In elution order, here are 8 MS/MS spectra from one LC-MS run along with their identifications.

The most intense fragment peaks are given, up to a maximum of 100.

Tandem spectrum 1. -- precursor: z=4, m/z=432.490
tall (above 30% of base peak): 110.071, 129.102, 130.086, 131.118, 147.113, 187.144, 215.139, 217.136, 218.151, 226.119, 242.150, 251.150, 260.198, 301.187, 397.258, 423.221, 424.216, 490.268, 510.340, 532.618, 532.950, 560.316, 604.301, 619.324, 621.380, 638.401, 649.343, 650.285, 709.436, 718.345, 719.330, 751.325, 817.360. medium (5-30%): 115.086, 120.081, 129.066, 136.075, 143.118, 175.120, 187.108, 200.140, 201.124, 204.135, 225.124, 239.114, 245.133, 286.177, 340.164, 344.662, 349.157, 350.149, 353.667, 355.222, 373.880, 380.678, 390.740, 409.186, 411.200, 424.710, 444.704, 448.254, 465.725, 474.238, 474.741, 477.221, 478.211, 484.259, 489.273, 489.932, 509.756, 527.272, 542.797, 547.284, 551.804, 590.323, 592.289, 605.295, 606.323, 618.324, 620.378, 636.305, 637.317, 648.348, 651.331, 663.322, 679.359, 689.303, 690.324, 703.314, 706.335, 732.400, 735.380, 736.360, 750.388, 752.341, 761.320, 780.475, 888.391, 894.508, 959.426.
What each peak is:
* 110.07 = immonium H
* 129.10 = y1-H2O
* 130.09 = y1-NH3
* 147.11 = y1
* 225.12 = b2-NH3
* 242.15 = b2
* 260.20 = y2
* 340.16 = PQN internal
* 355.22 = y6++
* 373.88 = y10+++
* 390.74 = y7++
* 397.26 = y3
* 411.20 = PQNA internal
* 465.73 = b8-NH3++
* 474.24 = b8++
* 474.74 = b8++ M+1
* 477.22 = HPQN internal
* 509.76 = b9++
* 510.34 = y4
* 551.80 = y10-NH3++
* 560.32 = y10++
* 638.40 = y5
* 709.44 = y6
* 780.48 = y7
* 894.51 = y8
Proposed peptide: LQQTHPQNAAQIHLK
Reliability: 99%
Other possibilities: none
Share of listed intensity explained: 34% | Observed mass: 1725.931 Da

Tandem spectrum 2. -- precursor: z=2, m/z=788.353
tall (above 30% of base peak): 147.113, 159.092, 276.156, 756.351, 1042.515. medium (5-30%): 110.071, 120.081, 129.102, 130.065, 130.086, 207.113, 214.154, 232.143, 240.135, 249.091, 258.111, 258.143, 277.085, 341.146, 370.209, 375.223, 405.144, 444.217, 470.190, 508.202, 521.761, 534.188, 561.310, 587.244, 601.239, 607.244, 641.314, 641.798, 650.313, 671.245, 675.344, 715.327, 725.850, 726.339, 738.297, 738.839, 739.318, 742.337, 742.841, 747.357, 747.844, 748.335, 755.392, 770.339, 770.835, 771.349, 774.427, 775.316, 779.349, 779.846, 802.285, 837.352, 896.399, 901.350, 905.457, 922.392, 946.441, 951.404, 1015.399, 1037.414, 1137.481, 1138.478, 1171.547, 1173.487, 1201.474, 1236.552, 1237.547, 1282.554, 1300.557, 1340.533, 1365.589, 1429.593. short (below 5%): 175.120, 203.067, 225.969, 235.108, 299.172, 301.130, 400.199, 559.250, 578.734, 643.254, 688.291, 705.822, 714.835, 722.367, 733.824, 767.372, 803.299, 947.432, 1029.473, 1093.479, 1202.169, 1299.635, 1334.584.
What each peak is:
* 110.07 = immonium H
* 129.10 = y1-H2O
* 130.09 = y1-NH3
* 147.11 = y1
* 159.09 = immonium W
* 249.09 = a2
* 258.14 = y2-H2O
* 276.16 = y2
* 277.09 = b2
* 301.13 = NW internal
* 341.15 = b3-CH4SO
* 375.22 = y3
* 400.20 = VNW internal
* 405.14 = b3
* 470.19 = b4-CH4SO
* 508.20 = b8++
* 521.76 = y8++
* 534.19 = b4
* 561.31 = y4
* 601.24 = b9++
* 607.24 = b5-CH4SO
* 641.31 = y10-H2O++
* 641.80 = y10-NH3++
* 643.25 = a5
* 650.31 = y10++
* 671.25 = b5
* 675.34 = y5
* 705.82 = y11-H2O++
* 714.84 = y11++
* 756.35 = parent-CH4SO++
* 779.35 = parent-H2O++
* 779.85 = parent-NH3++
* 802.29 = b6
* 837.35 = b7-CH4SO
* 901.35 = b7
* 905.46 = y7
* 951.40 = b8-CH4SO
* 1015.40 = b8
* 1042.52 = y8
* 1137.48 = b9-CH4SO
* 1138.48 = b9-CH4SO M+1
* 1171.55 = y9
* 1173.49 = a9
* 1201.47 = b9
* 1236.55 = b10-CH4SO
* 1237.55 = b10-CH4SO M+1
* 1282.55 = b10-H2O
* 1299.64 = y10
* 1300.56 = b10
* 1365.59 = b11-CH4SO
* 1429.59 = b11
Proposed peptide: M(+15.99)EQEHMVNWVEK
Reliability: 99%
Other possibilities: none
Share of listed intensity explained: 69% | Observed mass: 1574.691 Da

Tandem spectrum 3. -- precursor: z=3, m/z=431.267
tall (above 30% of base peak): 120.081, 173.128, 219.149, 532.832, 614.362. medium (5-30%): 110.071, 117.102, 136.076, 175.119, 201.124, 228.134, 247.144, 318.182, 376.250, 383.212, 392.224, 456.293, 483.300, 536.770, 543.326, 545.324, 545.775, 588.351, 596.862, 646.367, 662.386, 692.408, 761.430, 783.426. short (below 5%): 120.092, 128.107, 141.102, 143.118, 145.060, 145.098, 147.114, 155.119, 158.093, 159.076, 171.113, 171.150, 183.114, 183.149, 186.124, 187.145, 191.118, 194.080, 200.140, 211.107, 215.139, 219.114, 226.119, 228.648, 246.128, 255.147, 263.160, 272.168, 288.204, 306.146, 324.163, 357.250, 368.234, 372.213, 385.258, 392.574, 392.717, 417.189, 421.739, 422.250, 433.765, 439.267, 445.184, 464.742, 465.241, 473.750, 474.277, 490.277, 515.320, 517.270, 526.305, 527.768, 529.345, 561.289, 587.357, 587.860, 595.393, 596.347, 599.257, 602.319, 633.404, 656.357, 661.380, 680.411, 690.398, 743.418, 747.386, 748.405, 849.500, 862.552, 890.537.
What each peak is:
* 158.09 = y1-NH3
* 175.12 = y1
* 200.14 = a2
* 211.11 = b2-NH3
* 228.13 = b2
* 288.20 = y2
* 376.25 = y6++
* 385.26 = y3
* 433.77 = y7++
* 483.30 = y8++
* 532.83 = y9++
* 587.86 = y10-H2O++
* 588.35 = y10-NH3++
* 595.39 = y5
* 596.86 = y10++
* 849.50 = y7-NH3
Proposed peptide: VQVVDRPIPIR
Reliability: 99%
Other possibilities: none
Share of listed intensity explained: 21% | Observed mass: 1290.779 Da

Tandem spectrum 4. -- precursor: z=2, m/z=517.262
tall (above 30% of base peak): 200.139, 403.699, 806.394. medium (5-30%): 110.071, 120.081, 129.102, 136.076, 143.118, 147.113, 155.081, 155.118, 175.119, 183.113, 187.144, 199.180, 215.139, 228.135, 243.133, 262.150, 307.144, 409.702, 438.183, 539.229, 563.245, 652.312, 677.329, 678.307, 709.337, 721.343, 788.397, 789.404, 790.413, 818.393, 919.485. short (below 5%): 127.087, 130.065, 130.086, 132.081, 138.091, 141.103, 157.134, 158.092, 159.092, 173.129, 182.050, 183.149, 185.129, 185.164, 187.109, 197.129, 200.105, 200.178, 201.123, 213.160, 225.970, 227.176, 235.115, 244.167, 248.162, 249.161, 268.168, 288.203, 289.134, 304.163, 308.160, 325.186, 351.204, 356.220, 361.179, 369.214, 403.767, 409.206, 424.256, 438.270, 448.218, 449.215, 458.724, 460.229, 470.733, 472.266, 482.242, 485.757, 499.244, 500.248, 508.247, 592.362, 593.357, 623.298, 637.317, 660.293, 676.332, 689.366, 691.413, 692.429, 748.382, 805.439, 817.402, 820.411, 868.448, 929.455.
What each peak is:
* 127.09 = PG-CO internal
* 129.10 = y1-H2O
* 130.09 = y1-NH3
* 147.11 = y1
* 155.08 = PG internal
* 187.14 = LT-CO internal
* 197.13 = LT-H2O internal
* 200.14 = a2
* 215.14 = LT internal
* 228.14 = b2
* 268.17 = LPG internal
* 289.13 = y2-H2O
* 307.14 = y2
* 308.16 = b3-NH3
* 325.19 = b3
* 369.21 = PGLT internal
* 403.70 = y7++
* 438.18 = y3
* 539.23 = y4
* 652.31 = y5
* 709.34 = y6
* 806.39 = y7
* 919.49 = y8
Proposed peptide: NLPGLTMC(+57.02)K
Reliability: 99%
Other possibilities: none
Share of listed intensity explained: 58% | Observed mass: 1032.509 Da

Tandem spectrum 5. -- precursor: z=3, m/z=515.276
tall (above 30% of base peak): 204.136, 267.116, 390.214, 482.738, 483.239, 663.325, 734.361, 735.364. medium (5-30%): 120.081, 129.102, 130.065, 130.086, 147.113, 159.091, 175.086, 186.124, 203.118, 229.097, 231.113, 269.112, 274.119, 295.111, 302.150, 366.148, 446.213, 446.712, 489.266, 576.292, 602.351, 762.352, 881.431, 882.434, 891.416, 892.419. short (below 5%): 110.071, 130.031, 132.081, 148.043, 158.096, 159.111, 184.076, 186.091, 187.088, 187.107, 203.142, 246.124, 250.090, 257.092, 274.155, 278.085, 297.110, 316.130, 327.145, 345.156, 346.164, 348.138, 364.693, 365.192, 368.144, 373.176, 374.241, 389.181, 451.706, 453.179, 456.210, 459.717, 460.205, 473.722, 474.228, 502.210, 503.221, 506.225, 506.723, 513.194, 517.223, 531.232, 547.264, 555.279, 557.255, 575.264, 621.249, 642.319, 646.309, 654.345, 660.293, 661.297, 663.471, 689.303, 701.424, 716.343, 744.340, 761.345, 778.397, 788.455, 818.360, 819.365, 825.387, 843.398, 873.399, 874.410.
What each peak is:
* 110.07 = immonium H
* 120.08 = immonium F
* 129.10 = y1-H2O
* 130.09 = y1-NH3
* 147.11 = y1
* 159.11 = y3++
* 374.24 = y4
* 489.27 = y5
* 602.35 = y6
* 701.42 = y7
* 788.46 = y8
* 825.39 = b8-H2O
* 843.40 = b8
Proposed peptide: LFGHDSVSVLDGGLK
Reliability: 85%
Other possibilities: none
Share of listed intensity explained: 8% | Observed mass: 1542.806 Da
Likely also present: M(+15.99)FASWWGK (2+, m/z 514.74): y2 204.14, b2 295.11, b3 366.15, y3 390.21, b4 453.18, y4 576.29, y5 663.33, y6 734.36, y7 881.43

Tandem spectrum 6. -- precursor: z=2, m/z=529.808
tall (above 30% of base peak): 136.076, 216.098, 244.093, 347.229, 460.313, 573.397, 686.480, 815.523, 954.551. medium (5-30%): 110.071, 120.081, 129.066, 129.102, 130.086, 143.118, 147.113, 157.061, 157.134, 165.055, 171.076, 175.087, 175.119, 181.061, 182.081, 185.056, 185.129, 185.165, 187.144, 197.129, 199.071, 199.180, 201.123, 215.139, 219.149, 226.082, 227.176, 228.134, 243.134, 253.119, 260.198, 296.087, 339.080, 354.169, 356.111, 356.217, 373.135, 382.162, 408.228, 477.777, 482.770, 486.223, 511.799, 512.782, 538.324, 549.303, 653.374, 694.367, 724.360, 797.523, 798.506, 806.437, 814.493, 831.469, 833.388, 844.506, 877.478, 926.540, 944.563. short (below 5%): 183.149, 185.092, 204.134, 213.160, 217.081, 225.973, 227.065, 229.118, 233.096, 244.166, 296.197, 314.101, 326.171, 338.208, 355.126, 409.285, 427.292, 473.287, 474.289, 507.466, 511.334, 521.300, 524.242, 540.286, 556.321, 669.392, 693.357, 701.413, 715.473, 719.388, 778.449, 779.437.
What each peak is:
* 129.10 = y1-H2O
* 130.09 = y1-NH3
* 147.11 = y1
* 199.18 = IL-CO internal
* 201.12 = LS internal
* 215.14 = EI-CO internal
* 216.10 = a2
* 226.08 = b2-H2O
* 227.07 = b2-NH3
* 227.18 = IL internal
* 243.13 = EI internal
* 244.09 = b2
* 260.20 = y2
* 338.21 = EIL-H2O internal
* 347.23 = y3
* 355.13 = b3-H2O
* 356.11 = b3-NH3
* 356.22 = EIL internal
* 373.14 = b3
* 427.29 = ILLS internal
* 460.31 = y4
* 486.22 = b4
* 521.30 = parent-NH3++
* 573.40 = y5
* 686.48 = y6
* 815.52 = y7
* 944.56 = y8
Proposed peptide: NEEILLSLK
Reliability: 99%
Other possibilities: none
Share of listed intensity explained: 53% | Observed mass: 1057.601 Da

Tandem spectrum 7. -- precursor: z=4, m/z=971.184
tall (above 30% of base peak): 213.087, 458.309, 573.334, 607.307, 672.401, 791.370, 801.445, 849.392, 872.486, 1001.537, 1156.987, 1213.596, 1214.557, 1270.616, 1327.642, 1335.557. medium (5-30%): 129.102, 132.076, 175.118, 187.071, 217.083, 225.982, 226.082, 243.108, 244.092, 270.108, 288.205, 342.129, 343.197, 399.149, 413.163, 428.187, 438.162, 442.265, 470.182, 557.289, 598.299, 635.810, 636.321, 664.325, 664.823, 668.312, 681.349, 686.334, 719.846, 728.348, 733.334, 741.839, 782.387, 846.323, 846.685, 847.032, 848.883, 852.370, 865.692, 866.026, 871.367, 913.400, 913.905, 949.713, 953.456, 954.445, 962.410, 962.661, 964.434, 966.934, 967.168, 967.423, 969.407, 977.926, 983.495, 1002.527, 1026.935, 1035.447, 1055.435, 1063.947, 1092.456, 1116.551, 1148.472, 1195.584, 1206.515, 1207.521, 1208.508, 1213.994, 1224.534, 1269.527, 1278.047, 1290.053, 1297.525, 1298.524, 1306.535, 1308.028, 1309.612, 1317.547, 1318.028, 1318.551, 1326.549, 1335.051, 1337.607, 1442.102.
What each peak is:
* 175.12 = y1
* 187.07 = GE internal
* 213.09 = PD internal
* 226.08 = EN-H2O internal
* 243.11 = NQ internal
* 244.09 = EN internal
* 270.11 = GPD internal
* 288.21 = y2
* 342.13 = PDE internal
* 343.20 = b3
* 399.15 = GPDE internal
* 413.16 = PDEA internal
* 442.27 = b4
* 458.31 = y4
* 557.29 = b5
* 573.33 = y5
* 598.30 = y11-H2O++
* 607.31 = y11++
* 635.81 = y12++
* 664.33 = y13++
* 664.82 = y13++ M+1
* 668.31 = b11++
* 672.40 = y6
* 686.33 = b6
* 719.85 = y14-NH3++
* 728.35 = y14++
* 733.33 = b12-NH3++
* 741.84 = b12++
* 791.37 = b13++
* 801.45 = y7
* 848.88 = b14++
* 849.39 = b7
* 852.37 = b22+++
* 871.37 = b23+++
* 872.49 = y8
* 913.40 = b15++
* 913.91 = b15++ M+1
* 964.43 = b8
* 966.93 = parent-NH3++++
* 969.41 = b16-NH3++
* 977.93 = b16++
* 1001.54 = y9
* 1026.94 = b17-NH3++
* 1035.45 = b17++
* 1055.44 = b18-NH3++
* 1063.95 = b18++
* 1092.46 = b19++
* 1116.55 = y10
* 1148.47 = b20-NH3++
* 1156.99 = b20++
* 1195.58 = y11-H2O
* 1207.52 = b10
* 1213.60 = y11
* 1213.99 = b21++
* 1269.53 = b22-NH3++
* 1270.62 = y12
* 1278.05 = b22++
* 1297.53 = b23-H2O++
* 1306.54 = b23++
* 1326.55 = b24-NH3++
* 1327.64 = y13
* 1335.05 = b24++
* 1335.56 = b24++ M+1
Proposed peptide: KVDVDEYDENKFVDEEDGGENQGGPDEAEVDGLLR
Reliability: 99%
Other possibilities: none
Share of listed intensity explained: 79% | Observed mass: 3880.707 Da

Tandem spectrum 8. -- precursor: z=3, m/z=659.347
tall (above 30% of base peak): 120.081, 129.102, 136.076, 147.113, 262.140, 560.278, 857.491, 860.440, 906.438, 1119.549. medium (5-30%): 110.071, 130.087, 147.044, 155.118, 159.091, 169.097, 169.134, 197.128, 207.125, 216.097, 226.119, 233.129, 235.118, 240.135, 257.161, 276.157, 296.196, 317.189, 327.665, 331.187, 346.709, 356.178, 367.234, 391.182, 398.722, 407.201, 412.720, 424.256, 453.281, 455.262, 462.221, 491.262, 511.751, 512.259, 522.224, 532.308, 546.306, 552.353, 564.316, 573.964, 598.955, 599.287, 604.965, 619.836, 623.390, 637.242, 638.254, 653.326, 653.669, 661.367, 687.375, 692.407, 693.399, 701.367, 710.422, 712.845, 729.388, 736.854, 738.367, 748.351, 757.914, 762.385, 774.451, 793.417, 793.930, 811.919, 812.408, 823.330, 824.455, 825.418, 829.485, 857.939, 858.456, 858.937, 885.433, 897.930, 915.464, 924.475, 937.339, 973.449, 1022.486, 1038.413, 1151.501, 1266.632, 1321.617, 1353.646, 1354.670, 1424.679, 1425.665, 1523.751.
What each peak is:
* 110.07 = immonium H
* 120.08 = b3-H2O++
* 129.10 = y1-H2O
* 130.09 = y1-NH3
* 136.08 = immonium Y
* 147.11 = y1
* 169.10 = b2-NH3
* 169.13 = PV-CO internal
* 197.13 = PV internal
* 207.13 = PH-CO internal
* 226.12 = GAP internal
* 235.12 = PH internal
* 240.14 = b3-NH3
* 257.16 = b3
* 262.14 = y2
* 296.20 = PVV internal
* 346.71 = b8-H2O++
* 367.23 = APVV internal
* 391.18 = y3
* 453.28 = b5
* 462.22 = y4
* 511.75 = y8++
* 546.31 = b11++
* 552.35 = b6
* 560.28 = y9++
* 573.96 = y15+++
* 619.84 = b12++
* 623.39 = b7
* 653.67 = parent-NH3+++
* 692.41 = b8-H2O
* 693.40 = b8-NH3
* 701.37 = b13++
* 710.42 = b8
* 712.85 = y12++
* 738.37 = y6
* 757.91 = b14++
* 762.39 = y13++
* 793.42 = b15++
* 811.92 = y14++
* 857.49 = b9
* 857.94 = b16++
* 860.44 = y15++
* 885.43 = y7
* 915.46 = b17++
* 924.48 = y17++
* 1022.49 = y8
* 1119.55 = y9
* 1266.63 = y10
* 1353.65 = y11
* 1424.68 = y12
* 1523.75 = y13
Proposed peptide: KGAPVVASFPHFYLAEDK
Reliability: 99%
Other possibilities: none
Share of listed intensity explained: 64% | Observed mass: 1975.019 Da

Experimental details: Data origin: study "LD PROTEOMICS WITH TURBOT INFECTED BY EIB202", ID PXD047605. Biological source: Scophthalmus maximus. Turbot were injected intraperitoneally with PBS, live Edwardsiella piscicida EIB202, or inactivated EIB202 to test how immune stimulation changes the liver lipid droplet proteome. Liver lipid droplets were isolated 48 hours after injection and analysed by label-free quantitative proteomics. Digestion enzyme: trypsin. Recorded with HCD fragmentation (instrument: Q Exactive HF).